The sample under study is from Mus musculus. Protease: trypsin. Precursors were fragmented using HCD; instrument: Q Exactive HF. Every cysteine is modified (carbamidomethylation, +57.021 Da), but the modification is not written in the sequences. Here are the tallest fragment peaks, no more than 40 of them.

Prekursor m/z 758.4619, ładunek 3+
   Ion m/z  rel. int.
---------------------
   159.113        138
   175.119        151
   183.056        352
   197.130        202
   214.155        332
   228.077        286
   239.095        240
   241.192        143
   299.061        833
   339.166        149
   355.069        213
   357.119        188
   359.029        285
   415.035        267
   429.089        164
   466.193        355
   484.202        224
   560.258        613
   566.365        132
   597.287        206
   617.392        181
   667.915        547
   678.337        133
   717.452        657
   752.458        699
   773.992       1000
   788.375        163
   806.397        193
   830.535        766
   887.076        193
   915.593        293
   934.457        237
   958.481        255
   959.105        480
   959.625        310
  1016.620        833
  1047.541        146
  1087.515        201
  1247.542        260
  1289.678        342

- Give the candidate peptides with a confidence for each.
  QLDSGLLLVTGPLVINRVPLR
Estimated confidence: near certain

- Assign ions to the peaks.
  773.992	y14 2+
1016.620	y19 2+
830.535	y15 2+
752.458	precursor-H2O 3+
717.452	y13 2+
667.915	y12 2+
959.105	y18 2+
214.155	a2
915.593	y17 2+
484.202	b5-NH3
597.287	b6-NH3
197.130	VP internal
887.076	y16 2+
617.392	y11 2+
175.119	y1
339.166	b3-H2O

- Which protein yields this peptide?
  Large ribosomal subunit protein eL6 (Rpl6, P47911), residues 175 to 195.

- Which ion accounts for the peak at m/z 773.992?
  The ion y14 2+ gives the peak at m/z 773.992; it corresponds to the last 14 residues (LVTGPLVINRVPLR), charge 2+.